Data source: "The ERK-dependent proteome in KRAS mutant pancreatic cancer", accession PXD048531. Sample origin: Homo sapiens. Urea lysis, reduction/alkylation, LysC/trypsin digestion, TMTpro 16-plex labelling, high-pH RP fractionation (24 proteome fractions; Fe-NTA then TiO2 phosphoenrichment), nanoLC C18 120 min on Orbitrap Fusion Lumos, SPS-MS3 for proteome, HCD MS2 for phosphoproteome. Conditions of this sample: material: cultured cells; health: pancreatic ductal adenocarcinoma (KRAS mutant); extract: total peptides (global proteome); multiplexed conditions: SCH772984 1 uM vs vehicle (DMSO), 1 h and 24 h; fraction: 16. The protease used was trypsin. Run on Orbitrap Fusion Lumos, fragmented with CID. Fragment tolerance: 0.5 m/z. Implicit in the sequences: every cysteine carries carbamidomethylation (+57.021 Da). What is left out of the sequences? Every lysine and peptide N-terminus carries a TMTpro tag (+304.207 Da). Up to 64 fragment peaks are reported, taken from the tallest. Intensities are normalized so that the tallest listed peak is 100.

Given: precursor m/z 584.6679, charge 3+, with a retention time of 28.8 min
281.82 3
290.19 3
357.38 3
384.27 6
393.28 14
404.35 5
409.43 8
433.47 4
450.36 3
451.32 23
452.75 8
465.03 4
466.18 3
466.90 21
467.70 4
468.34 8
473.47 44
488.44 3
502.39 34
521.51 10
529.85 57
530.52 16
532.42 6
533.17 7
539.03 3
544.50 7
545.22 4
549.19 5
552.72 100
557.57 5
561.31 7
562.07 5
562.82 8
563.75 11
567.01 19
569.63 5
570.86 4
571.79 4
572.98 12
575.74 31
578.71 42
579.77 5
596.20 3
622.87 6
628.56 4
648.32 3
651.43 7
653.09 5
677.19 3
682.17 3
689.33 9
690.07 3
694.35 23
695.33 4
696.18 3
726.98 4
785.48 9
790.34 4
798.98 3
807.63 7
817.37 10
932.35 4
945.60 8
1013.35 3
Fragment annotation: 404.35 -> y4++ | 409.43 -> b4++ | 451.32 -> y1+ | 468.34 -> y5++ | 473.47 -> b5++ | 529.85 -> b6++ | 532.42 -> y6++ | 578.71 -> precursor-H2O+++ | 689.33 -> b3+ | 694.35 -> y3+ | 695.33 -> y3+ isotope | 817.37 -> b4+ | 945.60 -> b5+
Putative IDs:
#1 QQQQQLDQK (99%)
Theoretical neutral mass: 1750.9823 Da
Precursor mass error: -0.2 ppm
Protein match: Protein HIRA (HIRA, P54198)
Residues the ladder does not order: Q1-Q3, D7-Q8